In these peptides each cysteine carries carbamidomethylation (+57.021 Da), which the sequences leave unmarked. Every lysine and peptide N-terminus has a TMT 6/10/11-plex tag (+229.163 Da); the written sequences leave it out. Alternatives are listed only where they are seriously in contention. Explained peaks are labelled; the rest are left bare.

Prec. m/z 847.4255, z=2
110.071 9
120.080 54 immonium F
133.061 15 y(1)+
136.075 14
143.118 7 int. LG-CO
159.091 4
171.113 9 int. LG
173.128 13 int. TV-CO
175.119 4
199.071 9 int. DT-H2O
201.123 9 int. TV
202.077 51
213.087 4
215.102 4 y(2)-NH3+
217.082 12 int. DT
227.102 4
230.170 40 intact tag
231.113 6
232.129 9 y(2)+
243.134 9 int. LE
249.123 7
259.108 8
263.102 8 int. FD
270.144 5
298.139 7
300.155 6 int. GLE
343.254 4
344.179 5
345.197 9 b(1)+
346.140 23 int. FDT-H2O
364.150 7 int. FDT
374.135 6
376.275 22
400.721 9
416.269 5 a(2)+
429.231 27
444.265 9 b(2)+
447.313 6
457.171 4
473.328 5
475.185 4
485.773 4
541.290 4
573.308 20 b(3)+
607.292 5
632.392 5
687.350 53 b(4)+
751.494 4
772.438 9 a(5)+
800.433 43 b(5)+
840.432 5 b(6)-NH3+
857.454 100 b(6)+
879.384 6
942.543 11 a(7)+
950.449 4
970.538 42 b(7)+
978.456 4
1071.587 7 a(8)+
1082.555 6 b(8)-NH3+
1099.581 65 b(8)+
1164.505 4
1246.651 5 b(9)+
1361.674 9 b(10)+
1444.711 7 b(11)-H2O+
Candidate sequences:
#1 DVENLGLEFDTVN - 99%
Modified residues: only the fixed ones; Calculated monoisotopic mass: 1692.8409 Da; Precursor error: -2.6 ppm; Matched intensity: 71%; Bond coverage: 12 of 12; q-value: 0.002; Protein: Large ribosomal subunit protein bL9 (rplI, A0A1Z3W0V5); Residues: 8-20; Peptide ends: one end was not made by the enzyme

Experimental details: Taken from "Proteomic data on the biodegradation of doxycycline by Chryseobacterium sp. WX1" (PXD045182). Sample origin: Chryseobacterium sp. P567. Conditions of this sample: strain: WX1; material: cells; time: 24 h; medium: doxycycline degradation medium. Proteins were proteolysed with trypsin. The fragmentation method was HCD, and the measurements were made on Orbitrap Exploris 480.